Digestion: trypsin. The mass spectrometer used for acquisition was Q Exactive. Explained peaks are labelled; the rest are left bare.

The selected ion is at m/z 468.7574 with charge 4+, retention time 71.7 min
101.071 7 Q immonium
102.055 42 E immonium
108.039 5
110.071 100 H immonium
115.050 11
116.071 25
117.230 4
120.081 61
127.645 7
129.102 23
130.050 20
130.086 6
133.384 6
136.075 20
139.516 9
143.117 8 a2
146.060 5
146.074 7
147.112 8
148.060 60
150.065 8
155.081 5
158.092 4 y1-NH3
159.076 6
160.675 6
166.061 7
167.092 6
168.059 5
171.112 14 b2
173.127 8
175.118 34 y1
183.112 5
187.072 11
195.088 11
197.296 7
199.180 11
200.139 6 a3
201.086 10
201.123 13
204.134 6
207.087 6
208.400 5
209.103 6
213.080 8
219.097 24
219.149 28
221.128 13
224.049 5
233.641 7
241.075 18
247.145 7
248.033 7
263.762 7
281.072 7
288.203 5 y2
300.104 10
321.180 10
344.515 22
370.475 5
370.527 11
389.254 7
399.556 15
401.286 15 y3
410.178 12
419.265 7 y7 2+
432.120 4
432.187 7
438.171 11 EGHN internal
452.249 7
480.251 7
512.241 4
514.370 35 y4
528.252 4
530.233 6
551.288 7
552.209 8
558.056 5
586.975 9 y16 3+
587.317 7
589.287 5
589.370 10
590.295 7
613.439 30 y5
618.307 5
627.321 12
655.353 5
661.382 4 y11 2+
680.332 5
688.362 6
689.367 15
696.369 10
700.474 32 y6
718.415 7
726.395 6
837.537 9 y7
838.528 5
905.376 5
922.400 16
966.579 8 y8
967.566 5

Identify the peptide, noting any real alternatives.
IGGEGHNLQEHSVILIR, probability 0.99

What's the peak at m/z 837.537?
Ion: y7. m/z: 837.537. Corresponds to the last 7 residues (HSVILIR), charge 1+.

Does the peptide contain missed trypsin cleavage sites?
Zero missed sites.

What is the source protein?
Small ribosomal subunit protein uS12 (rpsL, P0A7S5, Escherichia coli), residues 67 to 83.